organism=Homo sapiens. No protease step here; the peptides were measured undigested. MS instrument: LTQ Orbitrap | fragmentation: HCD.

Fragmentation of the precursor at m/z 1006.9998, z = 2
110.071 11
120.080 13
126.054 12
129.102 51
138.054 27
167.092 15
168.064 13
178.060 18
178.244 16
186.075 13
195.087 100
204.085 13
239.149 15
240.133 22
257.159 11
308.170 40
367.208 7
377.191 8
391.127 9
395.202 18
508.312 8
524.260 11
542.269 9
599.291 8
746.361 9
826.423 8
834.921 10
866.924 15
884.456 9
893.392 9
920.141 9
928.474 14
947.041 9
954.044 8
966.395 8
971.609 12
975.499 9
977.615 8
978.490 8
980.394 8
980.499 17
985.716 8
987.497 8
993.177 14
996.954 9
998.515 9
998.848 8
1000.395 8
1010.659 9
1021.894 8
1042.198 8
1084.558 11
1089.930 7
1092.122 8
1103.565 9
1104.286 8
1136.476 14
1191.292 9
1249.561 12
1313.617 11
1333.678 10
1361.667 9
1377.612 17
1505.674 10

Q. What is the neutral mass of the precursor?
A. The neutral mass is 2011.985 Da, from (m/z − 1.00728) × 2.

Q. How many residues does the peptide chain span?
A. Its length is 17 residues.

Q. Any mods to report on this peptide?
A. Yes, this peptide carries oxidation on M8.

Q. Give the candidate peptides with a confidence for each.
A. GHLSFGFM[Oxidation]QDLQQKVVY
Estimated probability: 0.99

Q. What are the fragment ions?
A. 110.071 [Imm-H], 120.080 [Imm-F], 167.092 [a2], 195.087 [b2], 257.159 [int(QK)], 308.170 [b3], 367.208 [a4], 377.191 [b4-H2O], 391.127 [int(M[Oxidation]QD)], 395.202 [b4], 508.312 [y4], 524.260 [b5-H2O], 542.269 [b5], 599.291 [b6], 746.361 [b7], 866.924 [b15^2], 893.392 [b8], 978.490 [y16^2], 1103.565 [y9-NH3], 1136.476 [b10], 1249.561 [b11], 1313.617 [b12-CH4SO], 1377.612 [b12], 1505.674 [b13]